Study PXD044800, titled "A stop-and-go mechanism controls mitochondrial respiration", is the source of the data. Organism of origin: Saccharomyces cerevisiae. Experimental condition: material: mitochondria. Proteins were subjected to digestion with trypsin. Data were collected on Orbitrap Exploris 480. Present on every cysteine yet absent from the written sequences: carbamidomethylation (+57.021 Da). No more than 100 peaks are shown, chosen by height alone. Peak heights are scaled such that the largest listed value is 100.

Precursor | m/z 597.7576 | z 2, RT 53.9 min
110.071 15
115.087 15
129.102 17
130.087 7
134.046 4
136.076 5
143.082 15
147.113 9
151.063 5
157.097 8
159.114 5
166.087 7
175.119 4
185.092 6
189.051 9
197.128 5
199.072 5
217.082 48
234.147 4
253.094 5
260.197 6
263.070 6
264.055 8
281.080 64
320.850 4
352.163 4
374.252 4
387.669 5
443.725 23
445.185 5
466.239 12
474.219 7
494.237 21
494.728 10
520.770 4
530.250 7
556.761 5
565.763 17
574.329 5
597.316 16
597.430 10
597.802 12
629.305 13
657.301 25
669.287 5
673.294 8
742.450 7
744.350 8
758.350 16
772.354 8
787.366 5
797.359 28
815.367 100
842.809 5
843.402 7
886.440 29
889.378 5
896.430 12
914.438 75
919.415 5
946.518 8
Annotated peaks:
- 134.046: y1
- 281.080: y2
- 143.082: b2
- 494.237: b5
- 657.301: b6
- 758.350: b7
- 815.367: b8
- 914.438: b9
- 217.082: y2-CH4SO
- 263.070: y2-H2O
- 474.219: y5-CH4SO
- 797.359: b8-H2O
- 896.430: b9-H2O
- 115.087: a2
- 466.239: a5
- 629.305: a6
- 886.440: a9
- 565.763: precursor-CH4SO++
- 129.102: int GV-CO
- 157.097: int GV
- 253.094: int DH
- 352.163: int VDH
- 110.071: H immonium
- 136.076: Y immonium
Putative IDs: {"AAVDHYTGVM[Oxidation]D": "99%"}
Chemical formula: C50H75N13O19S
Monoisotopic mass: 1193.5023 Da
Precursor mass error: -1.4 ppm
Backbone bonds with an ion: 7 of 10
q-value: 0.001
Protein match: Mitochondrial 2-oxodicarboxylate carrier 1 (ODC1, Q03028)
Position in protein: 56-66
Taxon: Saccharomyces cerevisiae
Observed mass: 1193.501 Da